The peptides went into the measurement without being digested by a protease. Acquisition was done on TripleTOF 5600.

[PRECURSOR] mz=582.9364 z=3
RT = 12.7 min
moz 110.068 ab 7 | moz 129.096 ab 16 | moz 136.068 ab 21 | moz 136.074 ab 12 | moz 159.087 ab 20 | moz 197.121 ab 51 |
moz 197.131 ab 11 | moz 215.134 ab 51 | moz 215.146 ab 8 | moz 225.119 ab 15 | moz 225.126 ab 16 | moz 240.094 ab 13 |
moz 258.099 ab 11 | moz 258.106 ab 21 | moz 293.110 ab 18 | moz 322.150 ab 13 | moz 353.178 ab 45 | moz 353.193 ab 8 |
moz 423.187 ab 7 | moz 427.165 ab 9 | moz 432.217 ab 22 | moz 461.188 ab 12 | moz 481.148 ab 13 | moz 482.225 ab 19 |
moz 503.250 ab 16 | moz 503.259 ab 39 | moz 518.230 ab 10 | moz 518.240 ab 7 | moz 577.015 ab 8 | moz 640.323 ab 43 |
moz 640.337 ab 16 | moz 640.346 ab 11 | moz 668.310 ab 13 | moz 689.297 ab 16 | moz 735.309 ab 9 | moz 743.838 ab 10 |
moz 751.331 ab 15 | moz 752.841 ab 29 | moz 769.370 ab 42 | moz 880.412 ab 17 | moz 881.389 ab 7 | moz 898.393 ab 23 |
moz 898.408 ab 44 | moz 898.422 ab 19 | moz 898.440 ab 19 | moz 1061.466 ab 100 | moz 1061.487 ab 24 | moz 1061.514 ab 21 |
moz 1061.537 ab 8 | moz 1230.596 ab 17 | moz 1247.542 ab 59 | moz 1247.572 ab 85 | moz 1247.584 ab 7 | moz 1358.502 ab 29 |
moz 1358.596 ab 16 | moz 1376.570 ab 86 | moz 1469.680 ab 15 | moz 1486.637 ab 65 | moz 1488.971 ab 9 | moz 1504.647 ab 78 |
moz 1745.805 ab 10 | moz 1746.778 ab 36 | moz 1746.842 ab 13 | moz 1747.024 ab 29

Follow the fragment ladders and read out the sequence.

The precursor ion (m/z 582.9364, charge 3+) has a neutral mass of 1745.787 Da.

y ladder, read from the C-terminal end, beginning with water plus a proton (19.018):
y? 432.217: +413.199 = an unread stretch
y? 503.259: +71.042 = A
y? 640.323: +137.064 = H
y? 769.370: +129.047 = E
y? 898.408: +129.038 = E
y? 1061.466: +163.058 = Y
y? 1247.542: +186.076 = W
y? 1376.570: +129.028 = E
y? 1504.647: +128.077 = Q
Last y -> MH+ (whole peptide): 242.15 = possibly K + N

From these steps alone: [gap 242.15]QEWYEEHA[gap 413.199].

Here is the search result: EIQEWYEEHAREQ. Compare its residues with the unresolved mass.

EI weighs 242.127, for the gap of 242.15.
REQ weighs 413.202, for the gap of 413.199.
The whole peptide comes to 1745.765 Da, against 1745.787 measured.

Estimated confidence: very strong
Ion assignments:
* 136.074 = imm Y
* 215.134 = a2
* 225.126 = b2-H2O
* 258.106 = y2-H2O
* 293.110 = internal YE
* 353.178 = b3-H2O
* 432.217 = y3
* 482.225 = b4-H2O
* 503.259 = y4
* 640.323 = y5
* 668.310 = b5-H2O
* 743.838 = y11-H2O^2+
* 751.331 = y6-H2O
* 752.841 = y11^2+
* 769.370 = y6
* 880.412 = y7-H2O
* 881.389 = y7-NH3
* 898.408 = y7
* 1061.466 = y8
* 1247.542 = y9
* 1358.596 = y10-H2O
* 1376.570 = y10
* 1486.637 = y11-H2O
* 1504.647 = y11
* 1746.778 = precursor